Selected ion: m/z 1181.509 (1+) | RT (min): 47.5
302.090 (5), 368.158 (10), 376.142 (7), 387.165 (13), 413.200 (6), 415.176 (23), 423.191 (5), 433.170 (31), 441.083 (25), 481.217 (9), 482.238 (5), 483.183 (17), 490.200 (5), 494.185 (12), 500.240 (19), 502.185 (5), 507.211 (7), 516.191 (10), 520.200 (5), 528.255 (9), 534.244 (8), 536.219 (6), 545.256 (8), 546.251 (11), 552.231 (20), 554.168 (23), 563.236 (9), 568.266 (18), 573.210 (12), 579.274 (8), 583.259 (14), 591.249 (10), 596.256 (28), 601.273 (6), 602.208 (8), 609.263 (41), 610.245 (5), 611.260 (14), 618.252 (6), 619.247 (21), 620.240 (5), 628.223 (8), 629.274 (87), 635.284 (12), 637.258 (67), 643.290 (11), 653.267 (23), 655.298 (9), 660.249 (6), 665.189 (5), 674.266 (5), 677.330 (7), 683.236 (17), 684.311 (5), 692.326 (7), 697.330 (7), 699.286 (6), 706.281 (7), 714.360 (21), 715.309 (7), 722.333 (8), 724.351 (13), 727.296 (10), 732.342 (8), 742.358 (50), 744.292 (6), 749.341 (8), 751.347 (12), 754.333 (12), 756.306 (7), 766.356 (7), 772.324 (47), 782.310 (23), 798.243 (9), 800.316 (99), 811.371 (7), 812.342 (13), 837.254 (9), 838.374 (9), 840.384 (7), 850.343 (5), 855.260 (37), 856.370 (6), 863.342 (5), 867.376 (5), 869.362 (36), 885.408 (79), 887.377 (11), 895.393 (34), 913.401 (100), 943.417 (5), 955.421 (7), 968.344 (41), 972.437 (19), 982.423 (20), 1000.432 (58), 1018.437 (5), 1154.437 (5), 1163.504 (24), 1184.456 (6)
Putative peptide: GPYDGFYLSY
ID confidence: 0.99
Modifications: none; Chemical formula: C58H72N10O17; Calculated mass: 1180.5077 Da; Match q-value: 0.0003; Protein: Protein strawberry notch homolog 2 (SBNO2, Q9Y2G9); Protein positions: 1062-1071; Measured neutral mass: 1180.502 Da
Ion assignments: {"internal GFY": 368.158, "internal PYD": 376.142, "b4": 433.170, "internal YDGF": 483.183, "y4": 545.256, "a6": 609.263, "b6-H2O": 619.247, "b6-H2O iso1": 620.240, "b6": 637.258, "y5": 692.326, "y6": 749.341, "a7": 772.324, "b7-H2O": 782.310, "b7": 800.316, "a8": 885.408, "b8-H2O": 895.393, "b8": 913.401, "a9": 972.437, "b9-H2O": 982.423, "b9": 1000.432, "p-H2O": 1163.504}

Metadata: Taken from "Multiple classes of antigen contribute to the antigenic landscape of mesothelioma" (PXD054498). Organism(s): Homo sapiens. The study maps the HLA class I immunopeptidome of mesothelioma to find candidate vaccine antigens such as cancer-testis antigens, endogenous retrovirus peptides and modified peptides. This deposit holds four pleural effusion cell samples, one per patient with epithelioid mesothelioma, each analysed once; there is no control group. The sample: material: pleural effusion cells; clinical group: epithelioid malignant pleural mesothelioma; extract: HLA class I peptides (W6/32 immunoprecipitation). Protease digestion: not performed. The mass spectrometer used for acquisition was Bruker Daltonics timsTOF series.